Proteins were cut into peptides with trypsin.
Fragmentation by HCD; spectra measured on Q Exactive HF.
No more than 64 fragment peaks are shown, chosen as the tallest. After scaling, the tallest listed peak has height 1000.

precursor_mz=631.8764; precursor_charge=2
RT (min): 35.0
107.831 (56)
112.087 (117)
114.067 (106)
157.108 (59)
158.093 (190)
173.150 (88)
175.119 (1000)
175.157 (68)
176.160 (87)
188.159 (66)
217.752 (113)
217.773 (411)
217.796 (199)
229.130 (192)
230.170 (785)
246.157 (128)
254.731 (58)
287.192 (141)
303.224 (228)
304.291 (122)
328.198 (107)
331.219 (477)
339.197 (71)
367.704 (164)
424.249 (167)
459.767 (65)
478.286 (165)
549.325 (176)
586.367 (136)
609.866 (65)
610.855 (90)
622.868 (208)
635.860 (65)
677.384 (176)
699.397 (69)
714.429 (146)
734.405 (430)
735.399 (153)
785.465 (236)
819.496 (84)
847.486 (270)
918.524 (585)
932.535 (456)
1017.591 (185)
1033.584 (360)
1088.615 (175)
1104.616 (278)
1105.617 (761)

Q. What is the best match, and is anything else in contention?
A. (tmt)-TFAQGLAVAR 0.99

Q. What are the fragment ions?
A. 175.12 y1, 230.17 tag ion, 918.52 b7, 331.22 b1, 932.54 y9, 734.41 b5, 847.49 b6, 785.47 y8, 303.22 a1, 622.87 prec-18^2, 229.13 y2-17, 158.09 y1-17, 1017.59 b8, 677.38 b4, 549.33 b3, 478.29 b2, 714.43 y7, 586.37 y6, 246.16 y2, 112.09 immonium R-17, 328.20 y3-17, 819.50 a6, 157.11 y1-18

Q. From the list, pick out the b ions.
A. b1, b2, b3, b4, b5, b6, b7 and b8.

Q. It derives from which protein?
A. Glypican 4 (Gpc4, Q642B0), residues 220 to 229.

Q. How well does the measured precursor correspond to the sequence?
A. From the calculated m/z, 631.8746, an error of +2.9 ppm follows.